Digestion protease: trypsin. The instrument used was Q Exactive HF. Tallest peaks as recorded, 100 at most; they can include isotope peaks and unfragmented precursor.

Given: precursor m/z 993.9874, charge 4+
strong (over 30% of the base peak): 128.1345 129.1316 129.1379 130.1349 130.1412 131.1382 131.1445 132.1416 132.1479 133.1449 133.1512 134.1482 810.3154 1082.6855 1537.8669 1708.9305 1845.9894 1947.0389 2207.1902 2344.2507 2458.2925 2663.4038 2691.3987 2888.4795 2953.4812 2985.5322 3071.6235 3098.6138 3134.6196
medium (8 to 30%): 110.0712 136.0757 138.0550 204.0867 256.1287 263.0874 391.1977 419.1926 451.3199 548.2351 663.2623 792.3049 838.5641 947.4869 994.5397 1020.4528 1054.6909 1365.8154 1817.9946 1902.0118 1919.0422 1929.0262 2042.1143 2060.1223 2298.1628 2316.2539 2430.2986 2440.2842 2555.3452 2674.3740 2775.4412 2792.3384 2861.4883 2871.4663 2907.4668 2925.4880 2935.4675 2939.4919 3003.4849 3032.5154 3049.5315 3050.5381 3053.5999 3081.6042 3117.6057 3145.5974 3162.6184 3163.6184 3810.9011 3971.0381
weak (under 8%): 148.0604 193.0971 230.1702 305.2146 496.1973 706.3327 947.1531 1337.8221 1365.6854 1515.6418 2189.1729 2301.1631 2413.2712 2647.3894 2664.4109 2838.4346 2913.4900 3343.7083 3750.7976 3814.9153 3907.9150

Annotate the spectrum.
110.0712 imm H; 128.1345 tag reporter; 129.1316 tag reporter; 129.1379 tag reporter; 130.1349 tag reporter; 130.1412 tag reporter; 131.1382 tag reporter; 131.1445 tag reporter; 132.1416 tag reporter; 132.1479 tag reporter; 133.1449 tag reporter; 133.1512 tag reporter; 134.1482 tag reporter; 136.0757 imm Y; 148.0604 y1; 256.1287 int. PTG; 263.0874 y2; 305.2146 cleaved tag; 419.1926 int. PTGY; 496.1973 int. NPHM[Oxidation]; 548.2351 int. PTGYE; 663.2623 int. PTGYED; 706.3327 int. PHM[Oxidation]NPL; 792.3049 y7-H2O; 810.3154 y7; 838.5641 b2; 947.1531 b19^3; 947.4869 b19^3 13C; 1020.4528 y9; 1054.6909 a4; 1082.6855 b4; 1337.8221 a6; 1365.8154 b6; 1515.6418 y13; 1537.8669 b8; 1708.9305 b10; 1817.9946 a11; 1845.9894 b11; 1919.0422 a12; 1929.0262 b12-H2O; 1947.0389 b12; 2042.1143 b13-H2O; 2060.1223 b13; 2189.1729 b14-H2O; 2207.1902 b14; 2316.2539 a15; 2344.2507 b15; 2430.2986 a16; 2440.2842 b16-H2O; 2458.2925 b16; 2555.3452 b17; 2674.3740 b18-H2O; 2775.4412 b19-CH4SO; 2925.4880 a20; 2935.4675 b20-H2O; 2953.4812 b20; 3032.5154 b21-H2O; 3145.5974 b22-H2O; 3343.7083 b24-H2O

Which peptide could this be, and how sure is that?
[TMTpro]-TK[TMTpro]PFPWGDGNHTLFHNPHM[Oxidation]NPLPTGYEDE
Chance of being right: 0.99
Close rivals: none close